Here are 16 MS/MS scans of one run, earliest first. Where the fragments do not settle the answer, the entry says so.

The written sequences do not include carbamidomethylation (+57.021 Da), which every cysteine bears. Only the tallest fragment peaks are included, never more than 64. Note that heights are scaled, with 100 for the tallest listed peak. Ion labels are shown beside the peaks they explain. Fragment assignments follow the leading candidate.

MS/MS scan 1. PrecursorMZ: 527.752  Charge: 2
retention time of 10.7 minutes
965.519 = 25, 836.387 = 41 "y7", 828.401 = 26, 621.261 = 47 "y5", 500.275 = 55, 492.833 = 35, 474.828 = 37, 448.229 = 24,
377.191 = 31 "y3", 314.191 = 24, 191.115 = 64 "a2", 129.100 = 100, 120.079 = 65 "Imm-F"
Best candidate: AFSKEDMAR [90%]
Cleavages seen: 3 of 8; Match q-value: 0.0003

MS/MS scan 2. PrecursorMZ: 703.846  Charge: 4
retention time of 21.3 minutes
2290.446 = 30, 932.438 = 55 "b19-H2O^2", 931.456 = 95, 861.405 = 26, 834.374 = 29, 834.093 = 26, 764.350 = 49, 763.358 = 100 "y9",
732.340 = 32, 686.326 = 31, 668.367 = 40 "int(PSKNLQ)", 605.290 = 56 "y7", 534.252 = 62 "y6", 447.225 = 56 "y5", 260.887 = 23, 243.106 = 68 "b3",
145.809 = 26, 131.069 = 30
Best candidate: GGQASTTTHSASQPSKNLQPASAASSAGGR [60%]

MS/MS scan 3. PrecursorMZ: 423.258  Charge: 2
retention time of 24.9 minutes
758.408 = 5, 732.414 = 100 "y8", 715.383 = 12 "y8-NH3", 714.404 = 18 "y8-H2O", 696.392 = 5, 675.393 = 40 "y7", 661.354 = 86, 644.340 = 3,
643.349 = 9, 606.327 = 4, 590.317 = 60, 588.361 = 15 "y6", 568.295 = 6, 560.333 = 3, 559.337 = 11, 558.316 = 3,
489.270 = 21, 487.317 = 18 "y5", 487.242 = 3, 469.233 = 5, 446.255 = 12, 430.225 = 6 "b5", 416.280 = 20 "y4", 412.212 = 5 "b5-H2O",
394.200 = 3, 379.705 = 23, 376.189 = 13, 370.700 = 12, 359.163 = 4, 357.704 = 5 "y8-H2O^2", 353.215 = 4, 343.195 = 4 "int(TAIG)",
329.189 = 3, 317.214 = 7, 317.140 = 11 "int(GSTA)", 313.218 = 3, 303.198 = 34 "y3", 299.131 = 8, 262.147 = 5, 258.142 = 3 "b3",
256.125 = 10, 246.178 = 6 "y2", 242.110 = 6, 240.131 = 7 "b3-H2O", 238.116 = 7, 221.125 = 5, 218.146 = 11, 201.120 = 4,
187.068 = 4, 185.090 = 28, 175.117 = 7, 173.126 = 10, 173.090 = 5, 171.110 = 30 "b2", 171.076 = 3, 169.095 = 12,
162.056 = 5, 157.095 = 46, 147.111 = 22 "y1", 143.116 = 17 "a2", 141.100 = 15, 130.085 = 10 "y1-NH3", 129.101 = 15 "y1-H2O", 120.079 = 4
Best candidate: LGSTAIGVK [99%]
Cleavages seen: 8 of 8; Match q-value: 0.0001

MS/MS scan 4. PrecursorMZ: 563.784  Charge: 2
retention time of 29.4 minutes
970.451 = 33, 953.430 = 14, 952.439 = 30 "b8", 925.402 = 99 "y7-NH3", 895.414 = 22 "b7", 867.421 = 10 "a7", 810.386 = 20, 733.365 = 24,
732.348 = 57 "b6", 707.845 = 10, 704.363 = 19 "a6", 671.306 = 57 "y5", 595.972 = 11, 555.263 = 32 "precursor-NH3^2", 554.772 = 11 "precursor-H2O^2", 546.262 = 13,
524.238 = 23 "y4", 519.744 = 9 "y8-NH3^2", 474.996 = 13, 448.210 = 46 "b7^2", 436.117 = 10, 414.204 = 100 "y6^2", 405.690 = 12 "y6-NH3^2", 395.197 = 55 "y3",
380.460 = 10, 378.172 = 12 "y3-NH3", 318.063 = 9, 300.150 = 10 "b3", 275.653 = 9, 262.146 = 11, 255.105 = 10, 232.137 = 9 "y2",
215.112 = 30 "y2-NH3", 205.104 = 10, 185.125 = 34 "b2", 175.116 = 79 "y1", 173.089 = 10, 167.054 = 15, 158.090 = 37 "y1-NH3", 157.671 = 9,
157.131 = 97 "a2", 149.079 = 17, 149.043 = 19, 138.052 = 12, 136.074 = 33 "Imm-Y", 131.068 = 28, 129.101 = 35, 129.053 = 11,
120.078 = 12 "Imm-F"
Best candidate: ALDRFEYGR [99%]
Cleavages seen: 7 of 8; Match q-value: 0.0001

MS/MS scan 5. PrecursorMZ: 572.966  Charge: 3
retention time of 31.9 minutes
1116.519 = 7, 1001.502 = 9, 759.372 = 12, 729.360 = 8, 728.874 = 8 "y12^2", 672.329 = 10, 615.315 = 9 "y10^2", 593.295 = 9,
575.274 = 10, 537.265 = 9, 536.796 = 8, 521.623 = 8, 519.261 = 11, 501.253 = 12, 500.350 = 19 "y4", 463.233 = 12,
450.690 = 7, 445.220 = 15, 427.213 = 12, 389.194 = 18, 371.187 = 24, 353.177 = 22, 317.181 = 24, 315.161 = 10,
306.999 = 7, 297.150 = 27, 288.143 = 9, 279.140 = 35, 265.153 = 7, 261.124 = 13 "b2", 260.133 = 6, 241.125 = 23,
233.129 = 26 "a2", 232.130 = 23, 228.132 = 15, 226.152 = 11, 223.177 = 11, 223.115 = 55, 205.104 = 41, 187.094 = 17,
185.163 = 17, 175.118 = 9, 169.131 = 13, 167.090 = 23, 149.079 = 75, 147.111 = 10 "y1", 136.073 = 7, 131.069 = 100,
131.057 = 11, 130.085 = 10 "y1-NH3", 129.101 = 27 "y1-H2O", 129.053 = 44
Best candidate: M[Oxidation]LLNLDEDEQPKKK [90%]
Cleavages seen: 4 of 13; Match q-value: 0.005

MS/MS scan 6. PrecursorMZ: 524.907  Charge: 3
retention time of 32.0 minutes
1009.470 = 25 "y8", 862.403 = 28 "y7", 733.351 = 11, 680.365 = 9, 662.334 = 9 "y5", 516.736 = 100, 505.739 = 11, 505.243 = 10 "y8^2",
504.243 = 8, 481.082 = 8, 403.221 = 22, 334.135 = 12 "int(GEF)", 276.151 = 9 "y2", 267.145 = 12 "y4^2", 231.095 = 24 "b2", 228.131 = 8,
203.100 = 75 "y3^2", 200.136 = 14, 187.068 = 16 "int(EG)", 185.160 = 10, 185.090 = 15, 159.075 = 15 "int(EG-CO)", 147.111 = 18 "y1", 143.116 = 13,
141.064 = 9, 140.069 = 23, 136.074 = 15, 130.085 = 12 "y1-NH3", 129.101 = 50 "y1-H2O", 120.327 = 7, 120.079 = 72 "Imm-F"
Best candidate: TEGEFFEAEKEEK [99%]
Cleavages seen: 8 of 12; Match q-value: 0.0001

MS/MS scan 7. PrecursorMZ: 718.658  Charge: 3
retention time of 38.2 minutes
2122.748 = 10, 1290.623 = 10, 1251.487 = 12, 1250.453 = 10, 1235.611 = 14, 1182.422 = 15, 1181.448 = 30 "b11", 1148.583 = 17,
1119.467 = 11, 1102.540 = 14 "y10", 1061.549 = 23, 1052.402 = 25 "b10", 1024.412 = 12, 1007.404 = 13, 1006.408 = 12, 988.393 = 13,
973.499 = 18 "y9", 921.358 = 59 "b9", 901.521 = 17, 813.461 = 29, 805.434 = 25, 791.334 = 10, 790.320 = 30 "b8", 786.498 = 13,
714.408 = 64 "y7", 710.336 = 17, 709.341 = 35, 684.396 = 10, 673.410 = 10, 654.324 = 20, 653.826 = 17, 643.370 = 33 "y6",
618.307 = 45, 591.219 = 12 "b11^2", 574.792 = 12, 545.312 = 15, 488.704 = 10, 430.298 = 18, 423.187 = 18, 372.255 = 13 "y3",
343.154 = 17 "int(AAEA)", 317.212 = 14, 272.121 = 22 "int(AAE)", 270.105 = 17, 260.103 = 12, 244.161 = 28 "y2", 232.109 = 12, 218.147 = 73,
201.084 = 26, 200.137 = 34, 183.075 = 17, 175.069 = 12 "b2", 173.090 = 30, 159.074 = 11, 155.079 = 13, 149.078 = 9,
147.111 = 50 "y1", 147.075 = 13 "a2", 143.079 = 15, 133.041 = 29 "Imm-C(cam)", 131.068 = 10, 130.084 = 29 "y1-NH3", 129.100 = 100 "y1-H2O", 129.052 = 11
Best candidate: SSSERGGEMMECVAAEAKPK [99%]
Cleavages seen: 10 of 19; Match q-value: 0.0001
Looks chimeric with: EASSCDLKDLVAK (2+), giving 201.084 -> b2, 218.147 -> y2, 317.212 -> y3, 430.298 -> y4, 673.410 -> y6, 786.498 -> y7, 901.521 -> y8, 1061.549 -> y9, 1148.583 -> y10, 1235.611 -> y11

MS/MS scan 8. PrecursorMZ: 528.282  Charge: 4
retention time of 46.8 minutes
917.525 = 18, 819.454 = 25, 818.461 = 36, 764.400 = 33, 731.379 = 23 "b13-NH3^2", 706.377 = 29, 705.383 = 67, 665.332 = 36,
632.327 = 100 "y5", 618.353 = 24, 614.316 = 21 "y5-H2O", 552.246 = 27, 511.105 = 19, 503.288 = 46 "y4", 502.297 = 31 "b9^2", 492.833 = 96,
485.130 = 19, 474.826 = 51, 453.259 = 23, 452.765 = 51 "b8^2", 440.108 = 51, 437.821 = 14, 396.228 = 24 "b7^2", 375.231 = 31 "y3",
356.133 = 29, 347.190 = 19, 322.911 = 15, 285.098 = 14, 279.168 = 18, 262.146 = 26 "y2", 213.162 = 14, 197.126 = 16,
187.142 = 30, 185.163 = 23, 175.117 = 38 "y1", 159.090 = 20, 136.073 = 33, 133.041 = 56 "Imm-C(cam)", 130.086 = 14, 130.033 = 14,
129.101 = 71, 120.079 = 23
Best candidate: KVLGHQQLVSECVEQLSR [90%]
Cleavages seen: 8 of 17; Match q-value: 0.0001
Looks chimeric with: M[Oxidation]HAPVLVLSDSLKR (3+), giving 285.098 -> b2, 356.133 -> b3, 618.353 -> y5, 665.332 -> b6, 705.383 -> y6, 764.400 -> b7, 818.461 -> y7, 917.525 -> y8

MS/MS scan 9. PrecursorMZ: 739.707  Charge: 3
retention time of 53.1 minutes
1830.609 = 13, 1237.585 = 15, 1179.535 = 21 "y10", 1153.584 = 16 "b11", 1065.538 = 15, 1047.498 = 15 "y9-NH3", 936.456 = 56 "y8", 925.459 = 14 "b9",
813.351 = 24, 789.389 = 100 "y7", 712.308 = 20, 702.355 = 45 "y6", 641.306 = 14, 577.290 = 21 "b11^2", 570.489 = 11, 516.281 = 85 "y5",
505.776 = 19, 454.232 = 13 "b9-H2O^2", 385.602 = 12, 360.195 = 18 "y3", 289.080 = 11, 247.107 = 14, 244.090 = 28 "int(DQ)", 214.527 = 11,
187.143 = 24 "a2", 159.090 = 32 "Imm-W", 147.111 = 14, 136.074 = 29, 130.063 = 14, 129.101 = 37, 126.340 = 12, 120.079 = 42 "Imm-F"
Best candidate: LTGKHETASIDQFSWGVANR [90%]
Cleavages seen: 8 of 19; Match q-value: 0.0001

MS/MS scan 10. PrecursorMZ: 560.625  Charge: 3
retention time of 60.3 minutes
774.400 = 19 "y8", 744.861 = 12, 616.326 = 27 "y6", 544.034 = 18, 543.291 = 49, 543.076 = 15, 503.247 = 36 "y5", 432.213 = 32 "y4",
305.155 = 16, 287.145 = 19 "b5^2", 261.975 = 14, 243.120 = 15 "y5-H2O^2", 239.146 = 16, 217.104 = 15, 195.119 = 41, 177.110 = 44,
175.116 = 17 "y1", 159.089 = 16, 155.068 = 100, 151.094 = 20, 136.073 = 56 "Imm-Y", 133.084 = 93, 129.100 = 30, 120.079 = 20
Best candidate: EKSIDGIYSALAAGER [90%]
Cleavages seen: 6 of 15; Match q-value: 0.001

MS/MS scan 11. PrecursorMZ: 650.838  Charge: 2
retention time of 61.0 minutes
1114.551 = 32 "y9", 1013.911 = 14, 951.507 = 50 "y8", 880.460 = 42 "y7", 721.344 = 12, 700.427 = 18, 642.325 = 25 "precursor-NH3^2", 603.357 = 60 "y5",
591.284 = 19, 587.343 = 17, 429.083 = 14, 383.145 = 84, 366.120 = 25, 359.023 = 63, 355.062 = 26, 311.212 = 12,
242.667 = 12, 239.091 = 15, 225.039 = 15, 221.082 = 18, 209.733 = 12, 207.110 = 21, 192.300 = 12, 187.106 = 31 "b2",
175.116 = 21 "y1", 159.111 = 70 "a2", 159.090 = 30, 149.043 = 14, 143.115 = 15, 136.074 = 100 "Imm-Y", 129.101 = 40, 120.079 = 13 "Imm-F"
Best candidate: SVYANYPAFIR [99%]
Cleavages seen: 5 of 10; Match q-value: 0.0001

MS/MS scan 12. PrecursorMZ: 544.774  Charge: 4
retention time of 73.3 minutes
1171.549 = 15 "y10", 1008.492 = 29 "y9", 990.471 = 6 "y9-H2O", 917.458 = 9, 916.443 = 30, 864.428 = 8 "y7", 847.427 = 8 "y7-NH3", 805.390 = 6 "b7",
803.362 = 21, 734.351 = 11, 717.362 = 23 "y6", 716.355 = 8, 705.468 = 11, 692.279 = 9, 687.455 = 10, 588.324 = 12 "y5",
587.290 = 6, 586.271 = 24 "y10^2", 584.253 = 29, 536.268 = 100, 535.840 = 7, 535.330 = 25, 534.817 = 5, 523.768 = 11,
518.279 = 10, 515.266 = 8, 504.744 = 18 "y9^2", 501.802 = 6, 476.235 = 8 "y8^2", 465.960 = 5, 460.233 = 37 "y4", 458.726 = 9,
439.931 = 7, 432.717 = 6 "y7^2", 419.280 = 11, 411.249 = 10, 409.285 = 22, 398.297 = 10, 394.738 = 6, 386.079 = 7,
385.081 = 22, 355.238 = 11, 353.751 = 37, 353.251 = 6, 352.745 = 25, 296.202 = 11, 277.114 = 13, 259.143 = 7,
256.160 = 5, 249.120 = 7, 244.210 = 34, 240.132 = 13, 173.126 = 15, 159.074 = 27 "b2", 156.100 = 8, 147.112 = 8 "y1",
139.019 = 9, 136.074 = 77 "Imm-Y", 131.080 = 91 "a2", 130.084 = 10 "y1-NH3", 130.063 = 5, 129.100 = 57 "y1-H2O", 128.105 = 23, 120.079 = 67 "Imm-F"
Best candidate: SAFEKLESIYGSFEKPSEK [90%]
Cleavages seen: 10 of 18; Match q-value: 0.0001

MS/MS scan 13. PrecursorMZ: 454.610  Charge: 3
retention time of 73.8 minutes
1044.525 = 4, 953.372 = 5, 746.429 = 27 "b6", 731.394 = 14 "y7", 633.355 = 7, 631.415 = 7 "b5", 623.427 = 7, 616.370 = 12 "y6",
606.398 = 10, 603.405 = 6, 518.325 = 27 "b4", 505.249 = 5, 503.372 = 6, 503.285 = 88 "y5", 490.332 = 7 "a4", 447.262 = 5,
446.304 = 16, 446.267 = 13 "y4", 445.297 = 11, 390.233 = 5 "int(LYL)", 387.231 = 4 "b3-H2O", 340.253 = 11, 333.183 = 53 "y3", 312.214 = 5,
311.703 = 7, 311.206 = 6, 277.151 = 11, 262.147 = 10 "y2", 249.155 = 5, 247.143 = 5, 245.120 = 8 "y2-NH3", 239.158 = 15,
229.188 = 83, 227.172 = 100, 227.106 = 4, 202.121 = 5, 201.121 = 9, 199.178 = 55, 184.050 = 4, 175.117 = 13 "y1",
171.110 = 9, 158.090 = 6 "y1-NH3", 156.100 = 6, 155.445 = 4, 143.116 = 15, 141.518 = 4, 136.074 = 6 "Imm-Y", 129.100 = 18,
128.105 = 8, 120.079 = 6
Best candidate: KLYLIDLGLASR [99%]
Cleavages seen: 8 of 11; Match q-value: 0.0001

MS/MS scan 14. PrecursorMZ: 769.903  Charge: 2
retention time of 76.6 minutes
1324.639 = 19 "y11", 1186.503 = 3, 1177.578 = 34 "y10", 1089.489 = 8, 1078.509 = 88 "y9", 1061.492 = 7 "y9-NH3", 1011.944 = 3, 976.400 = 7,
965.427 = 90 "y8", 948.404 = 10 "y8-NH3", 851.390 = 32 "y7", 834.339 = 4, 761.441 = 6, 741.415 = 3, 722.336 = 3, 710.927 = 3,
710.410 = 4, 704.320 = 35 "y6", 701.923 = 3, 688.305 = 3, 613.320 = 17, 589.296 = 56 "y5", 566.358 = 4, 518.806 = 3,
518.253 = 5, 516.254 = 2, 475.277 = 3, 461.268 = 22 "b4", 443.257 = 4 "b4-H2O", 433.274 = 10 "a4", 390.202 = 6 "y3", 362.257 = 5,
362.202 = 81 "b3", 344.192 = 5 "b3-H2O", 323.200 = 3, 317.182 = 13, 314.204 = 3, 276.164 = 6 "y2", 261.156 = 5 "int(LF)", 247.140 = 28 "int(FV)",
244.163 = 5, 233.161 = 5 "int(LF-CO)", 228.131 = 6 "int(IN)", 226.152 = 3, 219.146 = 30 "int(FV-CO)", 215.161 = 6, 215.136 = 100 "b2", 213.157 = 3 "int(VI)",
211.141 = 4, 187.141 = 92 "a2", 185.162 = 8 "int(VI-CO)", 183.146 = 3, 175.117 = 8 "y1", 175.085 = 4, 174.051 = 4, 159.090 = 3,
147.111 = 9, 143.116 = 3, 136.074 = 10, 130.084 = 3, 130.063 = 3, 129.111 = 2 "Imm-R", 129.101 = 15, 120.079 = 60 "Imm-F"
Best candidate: TLFVINFDAQNTR [99%]
Cleavages seen: 10 of 12; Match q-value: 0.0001

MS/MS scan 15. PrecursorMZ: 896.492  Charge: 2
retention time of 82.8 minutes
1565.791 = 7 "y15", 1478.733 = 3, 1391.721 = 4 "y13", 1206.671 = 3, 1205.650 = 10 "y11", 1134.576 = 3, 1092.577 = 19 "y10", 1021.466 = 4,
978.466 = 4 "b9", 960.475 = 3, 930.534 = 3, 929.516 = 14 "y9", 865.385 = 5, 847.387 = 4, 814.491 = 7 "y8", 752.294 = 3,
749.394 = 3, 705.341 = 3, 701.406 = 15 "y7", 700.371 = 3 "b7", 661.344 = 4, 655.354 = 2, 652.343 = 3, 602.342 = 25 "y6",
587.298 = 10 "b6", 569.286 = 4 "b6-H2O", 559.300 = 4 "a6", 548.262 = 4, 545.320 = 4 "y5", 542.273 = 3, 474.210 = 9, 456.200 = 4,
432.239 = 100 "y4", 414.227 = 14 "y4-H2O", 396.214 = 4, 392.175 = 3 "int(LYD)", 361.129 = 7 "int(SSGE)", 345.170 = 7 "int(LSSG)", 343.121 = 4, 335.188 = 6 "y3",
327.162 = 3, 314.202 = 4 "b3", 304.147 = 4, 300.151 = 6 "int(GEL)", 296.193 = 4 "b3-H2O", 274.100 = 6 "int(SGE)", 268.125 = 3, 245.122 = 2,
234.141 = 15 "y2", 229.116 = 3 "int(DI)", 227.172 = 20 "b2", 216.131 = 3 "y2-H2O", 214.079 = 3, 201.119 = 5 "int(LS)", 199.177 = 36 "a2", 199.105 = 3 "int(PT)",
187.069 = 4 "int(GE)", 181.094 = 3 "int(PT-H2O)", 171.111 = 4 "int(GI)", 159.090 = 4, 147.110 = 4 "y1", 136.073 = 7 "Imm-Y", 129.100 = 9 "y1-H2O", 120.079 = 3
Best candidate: LLSSGELYDIVGIPTSK [99%]
Cleavages seen: 14 of 16; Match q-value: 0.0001

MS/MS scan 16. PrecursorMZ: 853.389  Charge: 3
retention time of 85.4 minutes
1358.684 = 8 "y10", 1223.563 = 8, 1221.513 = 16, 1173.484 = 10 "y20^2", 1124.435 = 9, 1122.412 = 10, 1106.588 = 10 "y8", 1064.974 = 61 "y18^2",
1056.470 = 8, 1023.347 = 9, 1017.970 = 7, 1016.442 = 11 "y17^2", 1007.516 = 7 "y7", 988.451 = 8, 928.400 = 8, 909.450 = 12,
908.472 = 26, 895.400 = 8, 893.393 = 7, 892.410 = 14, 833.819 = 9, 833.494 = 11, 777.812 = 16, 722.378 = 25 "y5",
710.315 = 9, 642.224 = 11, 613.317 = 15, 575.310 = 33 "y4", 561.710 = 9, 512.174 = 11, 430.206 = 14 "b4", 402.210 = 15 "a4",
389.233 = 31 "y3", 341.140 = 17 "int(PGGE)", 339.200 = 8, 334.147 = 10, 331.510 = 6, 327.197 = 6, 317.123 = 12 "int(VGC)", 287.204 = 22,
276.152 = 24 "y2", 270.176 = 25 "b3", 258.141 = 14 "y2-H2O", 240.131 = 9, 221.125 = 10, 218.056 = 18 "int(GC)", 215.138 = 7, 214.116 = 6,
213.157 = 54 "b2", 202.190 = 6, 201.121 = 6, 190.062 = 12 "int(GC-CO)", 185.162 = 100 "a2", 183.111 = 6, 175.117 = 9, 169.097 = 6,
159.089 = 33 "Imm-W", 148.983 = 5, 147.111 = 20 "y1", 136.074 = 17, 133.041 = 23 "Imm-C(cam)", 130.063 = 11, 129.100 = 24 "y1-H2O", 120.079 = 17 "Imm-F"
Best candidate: IVGCPGGEGEDEHDVVWFWLEK [99%]
Cleavages seen: 12 of 21; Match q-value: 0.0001

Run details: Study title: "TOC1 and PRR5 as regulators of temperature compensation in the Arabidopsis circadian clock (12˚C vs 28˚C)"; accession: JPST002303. Source organism: Arabidopsis thaliana. Digestion was done with trypsin. Recorded with HCD fragmentation (instrument: Orbitrap Exploris 480).